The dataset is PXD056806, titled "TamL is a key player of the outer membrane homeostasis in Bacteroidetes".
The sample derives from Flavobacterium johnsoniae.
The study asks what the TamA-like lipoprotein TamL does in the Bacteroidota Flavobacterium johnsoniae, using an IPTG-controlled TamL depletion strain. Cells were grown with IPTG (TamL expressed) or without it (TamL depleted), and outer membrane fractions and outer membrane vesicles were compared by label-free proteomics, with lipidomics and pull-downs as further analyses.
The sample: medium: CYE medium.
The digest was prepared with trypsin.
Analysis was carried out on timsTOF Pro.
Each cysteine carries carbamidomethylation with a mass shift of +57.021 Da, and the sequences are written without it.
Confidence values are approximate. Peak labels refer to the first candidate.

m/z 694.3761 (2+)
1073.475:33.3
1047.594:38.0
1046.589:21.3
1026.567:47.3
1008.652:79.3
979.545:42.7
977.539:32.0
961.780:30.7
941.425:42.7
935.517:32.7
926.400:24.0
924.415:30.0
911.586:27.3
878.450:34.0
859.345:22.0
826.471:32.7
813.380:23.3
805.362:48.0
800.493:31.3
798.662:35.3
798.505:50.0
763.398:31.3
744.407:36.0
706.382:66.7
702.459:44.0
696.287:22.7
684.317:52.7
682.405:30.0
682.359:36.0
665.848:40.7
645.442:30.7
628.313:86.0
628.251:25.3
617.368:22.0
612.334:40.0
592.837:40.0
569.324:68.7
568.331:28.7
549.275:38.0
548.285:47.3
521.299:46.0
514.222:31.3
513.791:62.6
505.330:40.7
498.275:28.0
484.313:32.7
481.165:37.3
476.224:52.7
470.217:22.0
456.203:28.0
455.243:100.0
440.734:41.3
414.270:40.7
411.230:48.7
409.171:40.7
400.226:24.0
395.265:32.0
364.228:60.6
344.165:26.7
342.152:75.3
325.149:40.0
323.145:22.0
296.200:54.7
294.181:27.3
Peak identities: 294.181 is y2 +FK; 706.382 is y6; 763.398 is y7 +G; 1046.589 is y10 +ILG; 665.848 is y12²⁺ +FH; 342.152 is b3 +GFH; 455.243 is b4 +I; 568.331 is b5 +L; 682.359 is b7 +GG; 979.545 is b10 +PSL
ID: GFHILGGPSLDFK
Reliability: confident, 99%
Other possibilities: nothing close
PTMs: none; Chemical formula: C66H98N16O17; Theoretical neutral mass: 1386.7296 Da; Bonds covered: 8 of 12; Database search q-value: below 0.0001; Residues whose order the peaks leave open: F2-H3, P8-L10, F12-K13